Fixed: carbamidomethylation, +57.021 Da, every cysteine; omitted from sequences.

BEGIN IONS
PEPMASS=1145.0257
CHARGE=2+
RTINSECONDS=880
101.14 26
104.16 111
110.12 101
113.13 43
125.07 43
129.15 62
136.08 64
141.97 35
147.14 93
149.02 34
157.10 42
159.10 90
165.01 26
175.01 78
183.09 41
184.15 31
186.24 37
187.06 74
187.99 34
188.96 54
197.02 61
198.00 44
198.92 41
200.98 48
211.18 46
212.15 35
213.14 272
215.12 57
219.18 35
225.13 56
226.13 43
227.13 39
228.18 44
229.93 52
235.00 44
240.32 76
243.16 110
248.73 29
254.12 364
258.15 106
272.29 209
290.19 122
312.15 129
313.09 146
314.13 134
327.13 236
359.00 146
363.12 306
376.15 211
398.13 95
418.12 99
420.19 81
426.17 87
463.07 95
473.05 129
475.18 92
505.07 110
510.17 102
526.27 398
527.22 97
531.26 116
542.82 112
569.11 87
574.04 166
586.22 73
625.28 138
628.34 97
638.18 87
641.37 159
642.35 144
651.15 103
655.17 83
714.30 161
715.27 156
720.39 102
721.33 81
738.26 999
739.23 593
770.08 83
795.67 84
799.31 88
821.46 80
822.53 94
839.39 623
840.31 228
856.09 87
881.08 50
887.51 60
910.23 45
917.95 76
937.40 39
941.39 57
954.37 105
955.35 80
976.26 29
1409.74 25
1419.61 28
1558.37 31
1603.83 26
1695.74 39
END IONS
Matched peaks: y1 (147.14), y3 (363.12), y4 (526.27), y5 (641.37), y6 (738.26), y7 (839.39), y8 (954.37), b2 (215.12), b3 (272.29), b5 (531.26), y1-H2O (129.15), y2-H2O (258.15), y6-H2O (720.39), y7-H2O (821.46), y8-NH3 (937.40), b2-H2O (197.02), b3-H2O (254.12), b6-NH3 (628.34), b7-H2O (714.30), a2 (187.06), imm(M) (104.16), imm(Y) (136.08), y4 isotope (527.22), y6 isotope (739.23), y7 isotope (840.31), y8 isotope (955.35)
Leading candidate: LTGMQNSLMM[+15.9949]LVDTPDYSEK
Reliability: moderate
Competing matches: LTGMQNSLM[+15.9949]MLVDTPDYSEK (very weak)
Observed mass: 2288.037 Da

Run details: Cell lysates digested, fractionated, analysed by LC-MS/MS on an Orbitrap Fusion Lumos. The protease here was trypsin. The spectra were recorded on Orbitrap Fusion Lumos. Fragment tolerance: 0.5 m/z.